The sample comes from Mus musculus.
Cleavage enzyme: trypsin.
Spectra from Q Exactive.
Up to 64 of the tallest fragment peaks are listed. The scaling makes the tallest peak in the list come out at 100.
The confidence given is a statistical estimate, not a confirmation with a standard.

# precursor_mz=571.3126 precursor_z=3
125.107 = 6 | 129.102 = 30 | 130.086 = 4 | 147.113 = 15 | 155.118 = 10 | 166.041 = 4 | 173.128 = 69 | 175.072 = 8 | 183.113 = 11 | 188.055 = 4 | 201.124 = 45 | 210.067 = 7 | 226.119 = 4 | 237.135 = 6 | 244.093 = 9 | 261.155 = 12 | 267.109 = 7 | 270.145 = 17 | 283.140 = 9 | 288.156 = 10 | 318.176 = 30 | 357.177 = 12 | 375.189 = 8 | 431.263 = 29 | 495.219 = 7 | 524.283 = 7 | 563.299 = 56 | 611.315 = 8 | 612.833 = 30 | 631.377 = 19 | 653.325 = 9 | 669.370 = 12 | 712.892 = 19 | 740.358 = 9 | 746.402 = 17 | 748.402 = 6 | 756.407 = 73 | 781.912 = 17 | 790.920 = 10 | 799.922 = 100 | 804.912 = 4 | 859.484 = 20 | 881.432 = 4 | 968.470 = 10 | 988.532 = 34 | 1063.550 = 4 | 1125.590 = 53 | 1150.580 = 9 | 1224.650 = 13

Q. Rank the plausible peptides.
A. LSSSIVHEIDSILGNK
Assignment confidence: 99%

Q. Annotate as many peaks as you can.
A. 799.922 -> y15++, 756.407 -> y14++, 173.128 -> a2, 563.299 -> y10++, 1125.590 -> y10, 201.124 -> b2, 988.532 -> y9, 129.102 -> y1-H2O, 318.176 -> y3, 612.833 -> y11++, 431.263 -> y4, 859.484 -> y8, 631.377 -> y6, 712.892 -> y13++, 270.145 -> b3-H2O, 746.402 -> y7, 147.113 -> y1, 1224.650 -> y11, 261.155 -> y2, 357.177 -> b4-H2O, 669.370 -> y12++, 183.113 -> b2-H2O, 288.156 -> b3, 790.920 -> y15-H2O++, 1150.580 -> b11-H2O, 175.072 -> internal SS, 375.189 -> b4, 267.109 -> internal HE, 495.219 -> internal HEID, 237.135 -> internal VH, 130.086 -> y1-NH3, 1063.550 -> b10-H2O